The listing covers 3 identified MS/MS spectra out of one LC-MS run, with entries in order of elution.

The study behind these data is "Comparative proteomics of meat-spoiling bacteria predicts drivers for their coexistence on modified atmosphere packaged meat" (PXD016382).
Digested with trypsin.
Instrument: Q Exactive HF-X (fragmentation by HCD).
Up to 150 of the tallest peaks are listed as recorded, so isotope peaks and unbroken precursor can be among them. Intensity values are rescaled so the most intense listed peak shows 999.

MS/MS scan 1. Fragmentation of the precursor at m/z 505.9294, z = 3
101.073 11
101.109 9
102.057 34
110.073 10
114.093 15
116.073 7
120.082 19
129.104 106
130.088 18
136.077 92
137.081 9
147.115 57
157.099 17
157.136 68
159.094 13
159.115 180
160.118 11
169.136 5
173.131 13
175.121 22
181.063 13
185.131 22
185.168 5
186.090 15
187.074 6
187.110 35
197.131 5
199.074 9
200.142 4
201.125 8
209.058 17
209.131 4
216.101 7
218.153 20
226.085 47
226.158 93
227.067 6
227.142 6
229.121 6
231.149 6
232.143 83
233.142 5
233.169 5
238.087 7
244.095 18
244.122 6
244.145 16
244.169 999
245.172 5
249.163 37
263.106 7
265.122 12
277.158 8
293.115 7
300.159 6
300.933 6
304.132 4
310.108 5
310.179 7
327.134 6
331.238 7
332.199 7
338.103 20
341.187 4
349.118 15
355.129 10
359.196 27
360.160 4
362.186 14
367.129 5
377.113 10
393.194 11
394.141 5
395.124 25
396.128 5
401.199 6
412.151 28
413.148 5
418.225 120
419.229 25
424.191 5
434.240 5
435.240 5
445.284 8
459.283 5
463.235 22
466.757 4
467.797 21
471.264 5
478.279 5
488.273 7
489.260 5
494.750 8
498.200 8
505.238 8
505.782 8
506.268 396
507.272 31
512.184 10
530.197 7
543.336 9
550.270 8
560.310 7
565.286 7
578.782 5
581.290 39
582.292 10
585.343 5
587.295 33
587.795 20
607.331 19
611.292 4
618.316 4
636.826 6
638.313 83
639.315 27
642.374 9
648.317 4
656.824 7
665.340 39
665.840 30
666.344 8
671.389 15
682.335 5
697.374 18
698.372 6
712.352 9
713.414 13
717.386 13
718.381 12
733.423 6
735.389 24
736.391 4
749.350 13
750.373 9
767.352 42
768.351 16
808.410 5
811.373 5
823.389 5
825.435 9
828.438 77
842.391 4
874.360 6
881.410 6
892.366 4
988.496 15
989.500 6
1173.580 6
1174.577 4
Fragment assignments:
147.12 y(1) +K
218.15 y(2) +A
332.20 y(3) +N
445.28 y(4) +L
560.31 y(5) +D
697.37 y(6) +H
825.44 y(7) +Q
988.50 y(8) +Y
494.75 y(8)++
1173.58 y(10) +GQ
587.30 y(10)++
636.83 y(11)++ +V
665.34 y(12)++ +G
187.11 b(2) +SV
129.10 y(1)-H2O
130.09 y(1)-NH3
200.14 y(2)-H2O
201.13 y(2)-NH3
808.41 y(7)-NH3
550.27 y(9)-NH3++
578.78 y(10)-NH3++
656.82 y(12)-NH3++
159.12 a(2)
101.07 immonium Q
101.11 immonium K
110.07 immonium H
136.08 immonium Y
137.08 immonium Y isotope
160.12 a(2) isotope
587.80 y(10)++ isotope
665.84 y(12)++ isotope
666.34 y(12)++ 2nd isotope
698.37 y(6) isotope
989.50 y(8) isotope
1174.58 y(10) isotope
Rank 1: SVGVGQYQHDLNAK (confidence 90%)
Cleavages seen: 11 of 13
Looks chimeric with: ENEGYWGR (2+), giving y(1) 175.12, y(2) 232.14, b(2) 244.10, y(3) 418.23, y(4) 581.29, y(5) 638.31, y(6) 767.35

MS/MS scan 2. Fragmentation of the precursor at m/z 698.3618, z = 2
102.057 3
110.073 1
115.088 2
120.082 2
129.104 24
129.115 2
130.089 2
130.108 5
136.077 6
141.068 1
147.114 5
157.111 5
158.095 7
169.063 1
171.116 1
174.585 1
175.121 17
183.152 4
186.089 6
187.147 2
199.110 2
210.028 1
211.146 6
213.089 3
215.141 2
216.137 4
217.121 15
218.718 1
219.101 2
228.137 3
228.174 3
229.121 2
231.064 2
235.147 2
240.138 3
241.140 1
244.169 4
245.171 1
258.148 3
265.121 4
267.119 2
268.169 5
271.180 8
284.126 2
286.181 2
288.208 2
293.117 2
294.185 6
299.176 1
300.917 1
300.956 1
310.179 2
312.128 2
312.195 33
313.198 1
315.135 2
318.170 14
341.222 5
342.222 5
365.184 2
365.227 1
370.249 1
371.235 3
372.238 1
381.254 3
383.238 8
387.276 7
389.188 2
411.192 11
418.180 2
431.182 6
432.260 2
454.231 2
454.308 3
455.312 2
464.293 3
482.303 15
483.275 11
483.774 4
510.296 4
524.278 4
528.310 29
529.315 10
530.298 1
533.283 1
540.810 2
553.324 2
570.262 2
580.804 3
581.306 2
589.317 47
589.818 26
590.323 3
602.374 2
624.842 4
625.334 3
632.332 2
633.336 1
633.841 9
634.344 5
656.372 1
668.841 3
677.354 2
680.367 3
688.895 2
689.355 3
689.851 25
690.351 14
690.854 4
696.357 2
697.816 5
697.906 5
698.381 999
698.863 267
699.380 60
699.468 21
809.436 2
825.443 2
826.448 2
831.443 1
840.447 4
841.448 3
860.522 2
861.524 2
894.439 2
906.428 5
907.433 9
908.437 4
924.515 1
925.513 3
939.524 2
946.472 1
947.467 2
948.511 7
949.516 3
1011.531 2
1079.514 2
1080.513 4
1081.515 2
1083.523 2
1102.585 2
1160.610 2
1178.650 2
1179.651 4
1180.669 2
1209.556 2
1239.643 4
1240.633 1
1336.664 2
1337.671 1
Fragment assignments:
219.10 y(2) +AE
431.18 y(4) +PD
1083.52 y(9)
533.28 b(5)
696.36 b(6) +Y
809.44 b(7) +L
483.28 b(8)++ +R
589.32 b(10)++ +PD
624.84 b(11)++ +A
570.26 y(5)-NH3
948.51 b(8)-NH3
1160.61 b(10)-NH3
580.80 b(10)-NH3++
129.12 a(1)
689.36 p-H2O++
689.85 p-NH3++
284.13 internal PDA
102.06 immonium E
136.08 immonium Y
483.77 b(8)++ isotope
581.31 b(10)-NH3++ isotope
589.82 b(10)++ isotope
590.32 b(10)++ 2nd isotope
690.35 p-NH3++ isotope
690.85 p-NH3++ 2nd isotope
949.52 b(8)-NH3 isotope
Rank 1: RGVGYYLRPDAE (confidence 90%)
Cleavages seen: 7 of 11 | Protein's organism: Leuconostoc gelidum

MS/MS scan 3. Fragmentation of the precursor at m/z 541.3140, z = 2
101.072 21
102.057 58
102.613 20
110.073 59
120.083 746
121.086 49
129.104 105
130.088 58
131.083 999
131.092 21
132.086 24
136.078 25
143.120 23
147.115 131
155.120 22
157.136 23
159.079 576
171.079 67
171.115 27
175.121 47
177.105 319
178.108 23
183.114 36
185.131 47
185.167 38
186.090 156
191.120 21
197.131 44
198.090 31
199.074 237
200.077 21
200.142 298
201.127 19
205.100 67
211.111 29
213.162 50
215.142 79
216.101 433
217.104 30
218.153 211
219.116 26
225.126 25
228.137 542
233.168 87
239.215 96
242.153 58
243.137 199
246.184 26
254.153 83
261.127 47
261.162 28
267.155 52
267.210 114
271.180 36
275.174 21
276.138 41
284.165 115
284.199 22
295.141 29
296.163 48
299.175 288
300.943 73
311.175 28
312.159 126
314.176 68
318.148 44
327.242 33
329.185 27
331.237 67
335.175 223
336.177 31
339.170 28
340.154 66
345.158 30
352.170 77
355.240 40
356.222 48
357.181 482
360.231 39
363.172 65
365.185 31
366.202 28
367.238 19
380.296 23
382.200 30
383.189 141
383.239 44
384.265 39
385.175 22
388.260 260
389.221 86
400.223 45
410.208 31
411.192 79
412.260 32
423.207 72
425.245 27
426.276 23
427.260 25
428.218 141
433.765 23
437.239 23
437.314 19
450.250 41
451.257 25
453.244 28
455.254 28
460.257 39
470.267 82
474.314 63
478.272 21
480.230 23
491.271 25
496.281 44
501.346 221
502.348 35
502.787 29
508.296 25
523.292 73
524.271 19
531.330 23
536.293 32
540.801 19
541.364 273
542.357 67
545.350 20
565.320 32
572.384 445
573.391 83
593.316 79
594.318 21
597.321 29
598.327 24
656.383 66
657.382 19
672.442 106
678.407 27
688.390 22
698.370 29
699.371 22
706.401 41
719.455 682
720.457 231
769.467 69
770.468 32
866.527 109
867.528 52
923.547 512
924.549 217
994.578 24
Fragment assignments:
147.12 y(1) +K
218.15 y(2) +A
331.24 y(3) +I
388.26 y(4) +G
501.35 y(5) +L
572.38 y(6) +A
719.46 y(7) +F
360.23 y(7)++
866.53 y(8) +F
433.77 y(8)++
923.55 y(9) +G
994.58 y(10) +A
159.08 b(2) +SA
216.10 b(3) +G
363.17 b(4) +F
129.10 y(1)-H2O
130.09 y(1)-NH3
200.14 y(2)-H2O
201.13 y(2)-NH3
198.09 b(3)-H2O
345.16 b(4)-H2O
131.08 a(2)
335.18 a(4)
143.12 internal LG-CO
157.14 internal AL-CO
171.12 internal LG
177.11 internal GF-CO
185.13 internal AL
191.12 internal FA-CO
205.10 internal GF
219.12 internal FA
242.15 internal ALG
276.14 internal AGF
284.20 internal LGI
352.17 internal GFF
355.24 internal ALGI
389.22 internal FALG
423.21 internal AGFF
120.08 immonium F
121.09 immonium F isotope
132.09 a(2) isotope
178.11 internal GF-CO isotope
217.10 b(3) isotope
336.18 a(4) isotope
502.35 y(5) isotope
573.39 y(6) isotope
720.46 y(7) isotope
867.53 y(8) isotope
924.55 y(9) isotope
Rank 1: SAGFFALGIAK (confidence 99%)
Cleavages seen: 10 of 10